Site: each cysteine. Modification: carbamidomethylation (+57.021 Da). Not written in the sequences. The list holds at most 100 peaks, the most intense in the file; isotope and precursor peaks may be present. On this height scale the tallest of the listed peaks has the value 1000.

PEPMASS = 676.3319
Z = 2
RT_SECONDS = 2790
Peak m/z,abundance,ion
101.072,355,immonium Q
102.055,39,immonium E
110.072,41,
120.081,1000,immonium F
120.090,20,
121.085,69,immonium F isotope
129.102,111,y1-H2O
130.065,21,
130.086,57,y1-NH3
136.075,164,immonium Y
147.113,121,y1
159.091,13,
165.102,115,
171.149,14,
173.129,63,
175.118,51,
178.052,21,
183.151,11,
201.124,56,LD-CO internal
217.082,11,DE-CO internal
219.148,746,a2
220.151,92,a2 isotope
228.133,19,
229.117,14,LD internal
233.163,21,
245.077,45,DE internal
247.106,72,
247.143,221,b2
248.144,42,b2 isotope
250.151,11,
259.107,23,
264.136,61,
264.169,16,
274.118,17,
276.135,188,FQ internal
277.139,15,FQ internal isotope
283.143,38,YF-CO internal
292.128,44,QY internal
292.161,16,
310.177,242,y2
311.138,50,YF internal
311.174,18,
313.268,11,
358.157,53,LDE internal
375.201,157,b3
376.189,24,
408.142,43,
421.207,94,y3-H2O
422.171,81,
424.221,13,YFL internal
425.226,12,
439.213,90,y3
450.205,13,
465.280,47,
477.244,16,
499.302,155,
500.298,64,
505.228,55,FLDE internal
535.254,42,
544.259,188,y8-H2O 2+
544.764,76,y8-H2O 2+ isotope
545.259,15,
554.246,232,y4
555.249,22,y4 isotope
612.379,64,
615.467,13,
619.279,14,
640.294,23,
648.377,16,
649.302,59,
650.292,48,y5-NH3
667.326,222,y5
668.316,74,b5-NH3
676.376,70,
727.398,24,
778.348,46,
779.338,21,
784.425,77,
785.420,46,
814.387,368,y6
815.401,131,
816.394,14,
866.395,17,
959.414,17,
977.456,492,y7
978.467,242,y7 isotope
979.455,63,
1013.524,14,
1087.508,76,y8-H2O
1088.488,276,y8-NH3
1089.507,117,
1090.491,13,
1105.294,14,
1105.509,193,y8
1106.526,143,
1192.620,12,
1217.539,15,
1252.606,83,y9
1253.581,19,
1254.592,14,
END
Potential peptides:
1. VFQYFLDEYK | almost certain
Monoisotopic mass: 1350.6496 Da
Protein match: tRNA-specific 2-thiouridylase MnmA (mnmA, O35020)
Location: 84-93
Precursor neutral mass: 1350.649 Da
Order not shown by the fragments: none

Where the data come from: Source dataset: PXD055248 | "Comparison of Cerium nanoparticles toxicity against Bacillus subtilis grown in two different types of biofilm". The material is from Bacillus subtilis. The study compares the proteome of Bacillus subtilis grown in two biofilm modes, pellicle biofilm and swarming, and the bacterial response to cerium oxide and SiO2 nanoparticles at high and low concentrations in each mode. Shotgun proteomics was used to find differences linked to growth mode, such as sporulation, and to nanoparticle exposure, such as iron homeostasis. Cell pellets lysed in urea/CTAB buffer, proteins embedded in photopolymerised polyacrylamide plugs, reduced, alkylated, in-gel trypsin digestion; nanoLC C18 (nanoACQUITY) coupled to Q Exactive Plus, positive mode, top-10 data-dependent HCD. Sample details: strain: NCIB3610. The sample was digested using trypsin.